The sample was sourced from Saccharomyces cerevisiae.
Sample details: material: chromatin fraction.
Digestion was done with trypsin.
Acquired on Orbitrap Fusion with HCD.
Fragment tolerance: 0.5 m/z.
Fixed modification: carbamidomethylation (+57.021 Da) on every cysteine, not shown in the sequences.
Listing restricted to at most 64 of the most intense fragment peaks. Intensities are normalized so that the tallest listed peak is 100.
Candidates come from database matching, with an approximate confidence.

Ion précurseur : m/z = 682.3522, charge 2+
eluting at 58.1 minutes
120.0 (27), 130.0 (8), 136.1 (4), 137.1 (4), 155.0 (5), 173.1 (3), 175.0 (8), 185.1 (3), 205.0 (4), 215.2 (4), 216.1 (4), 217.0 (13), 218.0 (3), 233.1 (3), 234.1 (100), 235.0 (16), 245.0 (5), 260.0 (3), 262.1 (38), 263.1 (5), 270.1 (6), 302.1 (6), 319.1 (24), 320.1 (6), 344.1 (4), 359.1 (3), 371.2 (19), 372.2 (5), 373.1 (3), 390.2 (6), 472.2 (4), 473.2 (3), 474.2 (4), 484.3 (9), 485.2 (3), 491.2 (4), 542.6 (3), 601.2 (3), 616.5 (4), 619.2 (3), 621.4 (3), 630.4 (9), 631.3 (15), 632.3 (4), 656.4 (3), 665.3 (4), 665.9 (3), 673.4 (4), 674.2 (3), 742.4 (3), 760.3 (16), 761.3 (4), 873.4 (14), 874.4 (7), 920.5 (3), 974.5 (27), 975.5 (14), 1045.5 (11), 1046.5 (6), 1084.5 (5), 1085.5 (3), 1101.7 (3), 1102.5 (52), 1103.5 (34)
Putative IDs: {"NFGATLEFITDK[Label:13C(6)15N(2)]": "99%"}
PTMs: a heavy SILAC label on K12
Mass error: -0.9 ppm
Share of listed intensity explained: 73%
Backbone bonds with an ion: 10 of 11
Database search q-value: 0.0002
Protein: Eukaryotic peptide chain release factor subunit 1 (SUP45, P12385)
Protein positions: 379-390
Taxon: Saccharomyces cerevisiae
Measured neutral mass: 1362.690 Da
Stretches of unproven order: N1-F2
Assignments: [(155.0, "y1"), (270.1, "y2"), (371.2, "y3"), (484.3, "y4"), (631.3, "y5"), (760.3, "y6"), (873.4, "y7"), (974.5, "y8"), (1045.5, "y9"), (1102.5, "y10"), (262.1, "b2"), (319.1, "b3"), (390.2, "b4"), (491.2, "b5"), (742.4, "y6-H2O"), (1084.5, "y10-H2O"), (245.0, "b2-NH3"), (302.1, "b3-NH3"), (474.2, "b5-NH3"), (234.1, "a2"), (673.4, "prec-H2O++"), (120.0, "F immonium"), (485.2, "y4 isotope"), (632.3, "y5 isotope"), (761.3, "y6 isotope"), (874.4, "y7 isotope"), (1046.5, "y9 isotope"), (1103.5, "y10 isotope")]